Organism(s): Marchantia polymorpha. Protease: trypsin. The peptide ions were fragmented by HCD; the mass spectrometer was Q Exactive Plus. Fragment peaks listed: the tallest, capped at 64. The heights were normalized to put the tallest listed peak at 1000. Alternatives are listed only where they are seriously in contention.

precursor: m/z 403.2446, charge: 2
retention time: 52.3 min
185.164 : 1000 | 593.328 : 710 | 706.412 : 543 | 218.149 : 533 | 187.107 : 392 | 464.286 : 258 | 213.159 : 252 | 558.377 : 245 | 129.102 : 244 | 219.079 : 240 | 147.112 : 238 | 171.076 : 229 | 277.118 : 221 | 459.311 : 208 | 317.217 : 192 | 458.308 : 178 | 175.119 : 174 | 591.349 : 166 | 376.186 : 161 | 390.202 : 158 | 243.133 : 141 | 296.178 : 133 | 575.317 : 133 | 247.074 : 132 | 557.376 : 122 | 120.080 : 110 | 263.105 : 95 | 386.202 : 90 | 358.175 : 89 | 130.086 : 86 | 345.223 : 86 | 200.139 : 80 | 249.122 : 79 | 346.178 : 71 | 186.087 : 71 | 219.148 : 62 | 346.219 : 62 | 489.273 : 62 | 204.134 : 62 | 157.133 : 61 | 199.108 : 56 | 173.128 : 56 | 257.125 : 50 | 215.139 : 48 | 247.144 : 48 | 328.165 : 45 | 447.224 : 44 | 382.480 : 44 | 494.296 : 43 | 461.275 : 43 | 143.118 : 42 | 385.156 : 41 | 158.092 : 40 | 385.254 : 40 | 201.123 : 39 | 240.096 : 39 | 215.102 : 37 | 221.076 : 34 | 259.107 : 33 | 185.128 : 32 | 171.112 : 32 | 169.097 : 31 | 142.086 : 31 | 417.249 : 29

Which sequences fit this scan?
  VLEFVAK | high, 99%

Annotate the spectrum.
  185.164 a2
  593.328 y5
  706.412 y6
  218.149 y2
  464.286 y4
  213.159 b2
  129.102 y1-H2O
  147.112 y1
  277.118 int. EF
  317.217 y3
  376.186 int. EFV
  390.202 int. LEF
  243.133 int. LE
  575.317 y5-H2O
  120.080 imm. F
  358.175 int. EFV-H2O
  130.086 y1-NH3
  200.139 y2-H2O
  249.122 int. EF-CO
  219.148 int. FV-CO
  489.273 b4
  215.139 int. LE-CO
  247.144 int. FV
  447.224 int. EFVA
  461.275 a4
  143.118 int. VA-CO
  201.123 y2-NH3
  259.107 int. EF-H2O
  171.112 int. VA

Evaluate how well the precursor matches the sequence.
With a calculated m/z of 403.2445, the error comes to +0.1 ppm.

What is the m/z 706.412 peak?
The peak at m/z 706.412 is assigned to y6, which represents the last 6 residues (LEFVAK), charge 1+.

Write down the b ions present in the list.
b2 and b4.

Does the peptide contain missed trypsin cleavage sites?
Zero missed sites.